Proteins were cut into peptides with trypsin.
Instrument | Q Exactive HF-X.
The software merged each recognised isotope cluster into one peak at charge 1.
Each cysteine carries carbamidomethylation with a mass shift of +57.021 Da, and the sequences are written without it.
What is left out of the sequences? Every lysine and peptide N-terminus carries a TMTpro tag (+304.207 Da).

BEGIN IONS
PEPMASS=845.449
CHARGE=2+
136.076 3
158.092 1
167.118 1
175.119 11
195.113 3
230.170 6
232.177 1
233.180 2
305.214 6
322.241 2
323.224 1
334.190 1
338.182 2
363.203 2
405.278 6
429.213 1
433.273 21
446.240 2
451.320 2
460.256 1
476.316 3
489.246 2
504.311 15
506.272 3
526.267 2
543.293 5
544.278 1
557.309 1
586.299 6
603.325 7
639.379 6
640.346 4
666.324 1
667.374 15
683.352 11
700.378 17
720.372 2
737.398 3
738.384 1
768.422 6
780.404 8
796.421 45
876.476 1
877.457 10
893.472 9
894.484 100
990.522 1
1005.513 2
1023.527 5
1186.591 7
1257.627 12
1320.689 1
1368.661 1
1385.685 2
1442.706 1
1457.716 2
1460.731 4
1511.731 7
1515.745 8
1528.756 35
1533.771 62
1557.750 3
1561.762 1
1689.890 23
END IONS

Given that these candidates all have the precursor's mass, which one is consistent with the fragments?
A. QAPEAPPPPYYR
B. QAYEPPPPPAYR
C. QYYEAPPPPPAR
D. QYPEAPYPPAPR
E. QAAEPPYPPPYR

Candidate B: QAYEPPPPPAYR. Counting the matched b and y ions gives 6 for A, 15 for B, 3 for C, 6 for D and 6 for E.

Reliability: 99%
Fragment annotation:
- Y immonium, 136.076
- y1-NH3, 158.092
- internal PP-CO, 167.118
- y1, 175.119
- internal PP, 195.113
- whole tag, 305.214
- y2, 338.182
- internal PPPA, 363.203
- a1, 405.278
- internal PPAY, 429.213
- b1, 433.273
- internal PPPPA, 460.256
- a2, 476.316
- y4-NH3, 489.246
- b2, 504.311
- y4, 506.272
- internal PPPAY, 526.267
- internal PPPPPA, 557.309
- y5-NH3, 586.299
- y5, 603.325
- a3, 639.379
- b3, 667.374
- y6-NH3, 683.352
- y6, 700.378
- a4, 768.422
- y7-NH3, 780.404
- b4, 796.421
- y8-NH3, 877.457
- b5, 893.472
- y8, 894.484
- b6, 990.522
- y9-H2O, 1005.513
- y9, 1023.527
- y10, 1186.591
- y11, 1257.627
- precursor, 1689.890